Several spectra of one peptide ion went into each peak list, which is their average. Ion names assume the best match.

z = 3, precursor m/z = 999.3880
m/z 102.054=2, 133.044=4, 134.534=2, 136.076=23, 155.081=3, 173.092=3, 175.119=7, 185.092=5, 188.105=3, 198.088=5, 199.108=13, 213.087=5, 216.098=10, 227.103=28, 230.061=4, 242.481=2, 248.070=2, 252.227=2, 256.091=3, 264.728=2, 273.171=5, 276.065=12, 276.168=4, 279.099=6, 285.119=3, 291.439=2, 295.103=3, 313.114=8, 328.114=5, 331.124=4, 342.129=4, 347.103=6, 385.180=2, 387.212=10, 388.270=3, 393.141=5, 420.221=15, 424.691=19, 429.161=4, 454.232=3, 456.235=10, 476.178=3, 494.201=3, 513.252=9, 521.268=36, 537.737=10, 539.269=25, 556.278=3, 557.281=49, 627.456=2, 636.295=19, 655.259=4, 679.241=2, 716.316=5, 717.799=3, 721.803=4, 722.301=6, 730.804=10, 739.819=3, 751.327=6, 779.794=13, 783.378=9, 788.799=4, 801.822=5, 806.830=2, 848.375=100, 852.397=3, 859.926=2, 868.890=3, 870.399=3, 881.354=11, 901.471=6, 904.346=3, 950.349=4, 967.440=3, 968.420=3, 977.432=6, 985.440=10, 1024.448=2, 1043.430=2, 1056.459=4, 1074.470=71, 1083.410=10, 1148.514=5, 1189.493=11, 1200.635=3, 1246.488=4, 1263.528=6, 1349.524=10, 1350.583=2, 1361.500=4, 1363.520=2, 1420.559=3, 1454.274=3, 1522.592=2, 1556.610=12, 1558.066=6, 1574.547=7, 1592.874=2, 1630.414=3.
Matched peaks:
175.12: y1
276.17: y2
420.22: y4
521.27: y5
636.30: y6
751.33: y7
848.38: y8
424.69: y8++
977.43: y9
1074.47: y10
537.74: y10++
1189.49: y11
1349.52: y12
1420.56: y13
273.17: b1
387.21: b2
655.26: b4
881.35: b6
1083.41: b8
1246.49: b9
1361.50: b10
1056.46: y10-H2O
456.24: b3-H3PO4
557.28: b4-H3PO4
783.38: b6-H3PO4
870.40: b7-H3PO4
985.44: b8-H3PO4
1148.51: b9-H3PO4
1263.53: b10-H3PO4
155.08: TA-H2O internal
173.09: TA internal
185.09: DP-CO internal
188.11: NT-CO internal
198.09: NT-H2O internal
199.11: TP internal
213.09: DP internal
216.10: NT internal
227.10: PE internal
248.07: C(+57.02)D-CO internal
276.07: C(+57.02)D internal
279.10: DY internal
313.11: DNT-H2O internal
328.11: PDD internal
331.12: DNT internal
342.13: DPE internal
347.10: AC(+57.02)D internal
393.14: YDN internal
429.16: PESD internal
102.05: E immonium
133.04: C(cam) immonium
136.08: Y immonium
Proposed sequence: (+144.10)-QNS(+79.97)TPESDYDNTAC(+57.02)DPEPDDTGSTR (prob. 0.65) or (+144.10)-QNST(+79.97)PESDYDNTAC(+57.02)DPEPDDTGSTR (prob. 0.35)
The site of the modification is ambiguous.
Source protein: ARF GTPase-activating protein GIT2 (Git2, Q9JLQ2)
Location: 533-557

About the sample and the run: The origin of the sample is Mus musculus. Acquired with HCD fragmentation.